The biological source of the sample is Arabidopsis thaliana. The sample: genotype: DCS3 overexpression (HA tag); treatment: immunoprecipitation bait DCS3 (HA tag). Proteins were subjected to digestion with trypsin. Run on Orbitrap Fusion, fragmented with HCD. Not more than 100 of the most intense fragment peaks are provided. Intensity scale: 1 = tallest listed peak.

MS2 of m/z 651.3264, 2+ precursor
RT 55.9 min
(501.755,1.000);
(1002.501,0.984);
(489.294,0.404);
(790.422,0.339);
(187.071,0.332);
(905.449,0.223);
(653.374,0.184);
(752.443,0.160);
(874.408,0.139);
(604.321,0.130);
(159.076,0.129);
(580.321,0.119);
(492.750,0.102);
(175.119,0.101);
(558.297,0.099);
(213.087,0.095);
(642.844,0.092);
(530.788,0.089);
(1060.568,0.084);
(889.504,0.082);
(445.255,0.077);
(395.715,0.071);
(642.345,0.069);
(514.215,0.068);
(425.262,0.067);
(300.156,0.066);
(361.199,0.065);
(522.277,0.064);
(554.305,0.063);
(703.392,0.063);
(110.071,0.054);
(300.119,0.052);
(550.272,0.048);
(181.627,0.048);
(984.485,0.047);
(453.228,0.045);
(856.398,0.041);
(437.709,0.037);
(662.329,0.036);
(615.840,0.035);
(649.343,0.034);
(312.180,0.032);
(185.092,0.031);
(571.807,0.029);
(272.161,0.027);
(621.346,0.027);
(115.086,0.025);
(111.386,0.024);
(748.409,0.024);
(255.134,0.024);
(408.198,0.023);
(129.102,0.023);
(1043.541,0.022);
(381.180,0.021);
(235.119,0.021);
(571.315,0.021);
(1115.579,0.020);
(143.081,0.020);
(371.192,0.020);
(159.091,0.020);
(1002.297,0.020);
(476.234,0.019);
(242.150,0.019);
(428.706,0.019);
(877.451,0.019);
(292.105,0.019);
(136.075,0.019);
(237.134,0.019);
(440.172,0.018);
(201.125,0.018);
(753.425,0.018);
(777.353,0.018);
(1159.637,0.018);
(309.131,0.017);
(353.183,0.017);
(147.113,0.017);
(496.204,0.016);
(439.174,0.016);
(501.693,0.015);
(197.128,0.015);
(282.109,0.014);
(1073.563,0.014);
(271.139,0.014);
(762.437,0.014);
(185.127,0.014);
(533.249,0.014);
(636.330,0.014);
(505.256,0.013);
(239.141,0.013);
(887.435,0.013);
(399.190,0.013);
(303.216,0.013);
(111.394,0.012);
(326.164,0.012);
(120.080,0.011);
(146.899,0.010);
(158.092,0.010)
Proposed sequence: DALPDSVDWRK
ID confidence: high, 99%
Alternatives: nothing close
Modified residues: none
Chemical formula: C57H88N16O19
Theoretical neutral mass: 1300.6412 Da
Intensity explained: 63%
Bonds covered: 9 of 10
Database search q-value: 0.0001
What each peak is:
m/z 129.102: y1-H2O
m/z 147.113: y1
m/z 159.076: a2
m/z 159.091: W immonium
m/z 185.092: internal PD-CO
m/z 185.127: internal AL
m/z 187.071: b2
m/z 213.087: internal PD
m/z 272.161: a3
m/z 282.109: internal PDS-H2O
m/z 300.119: internal PDS
m/z 300.156: b3
m/z 303.216: y2
m/z 395.715: y6^2
m/z 399.190: internal PDSV
m/z 453.228: y7^2
m/z 489.294: y3
m/z 492.750: y8-H2O^2
m/z 501.755: y8^2
m/z 514.215: internal PDSVD
m/z 558.297: y9^2
m/z 604.321: y4
m/z 703.392: y5
m/z 790.422: y6
m/z 887.435: y7-H2O
m/z 905.449: y7
m/z 984.485: y8-H2O
m/z 1002.501: y8
m/z 1115.579: y9